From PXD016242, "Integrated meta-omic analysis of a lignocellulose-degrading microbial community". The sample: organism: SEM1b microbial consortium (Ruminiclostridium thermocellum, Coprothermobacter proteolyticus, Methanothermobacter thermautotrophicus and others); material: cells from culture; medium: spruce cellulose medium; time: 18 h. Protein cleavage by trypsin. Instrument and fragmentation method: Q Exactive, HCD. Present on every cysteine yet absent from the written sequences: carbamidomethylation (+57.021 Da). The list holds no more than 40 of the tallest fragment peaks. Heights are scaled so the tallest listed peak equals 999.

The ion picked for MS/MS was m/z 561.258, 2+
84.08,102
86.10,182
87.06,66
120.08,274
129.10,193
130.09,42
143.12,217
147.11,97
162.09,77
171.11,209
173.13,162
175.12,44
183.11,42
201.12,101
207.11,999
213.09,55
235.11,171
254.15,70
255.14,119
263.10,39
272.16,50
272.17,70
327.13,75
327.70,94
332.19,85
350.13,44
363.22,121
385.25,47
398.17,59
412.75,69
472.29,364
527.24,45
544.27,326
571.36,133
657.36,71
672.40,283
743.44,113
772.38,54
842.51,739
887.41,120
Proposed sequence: SFDDLPDNAK
Probability correct: 99%
PTMs: none | Chemical formula: C48H72N12O19 | Monoisotopic mass: 1120.5037 Da | Matched intensity: 51% | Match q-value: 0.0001 | Source protein: Adenylosuccinate synthetase (purA, A3DK09) | Protein positions: 385-394
Fragment ions:
* 147.11 = y1 +K
* 332.19 = y3 +NA
* 544.27 = y5 +PD
* 657.36 = y6 +L
* 772.38 = y7 +D
* 887.41 = y8 +D
* 235.11 = b2 +SF
* 350.13 = b3 +D
* 129.10 = y1-H2O
* 130.09 = y1-NH3
* 201.12 = y2-NH3
* 527.24 = y5-NH3
* 207.11 = a2
* 213.09 = internal-PD
* 263.10 = internal-FD
* 327.13 = internal-PDN
* 398.17 = internal-PDNA
* 84.08 = immonium K-NH3
* 86.10 = immonium L/I
* 87.06 = immonium N
* 120.08 = immonium F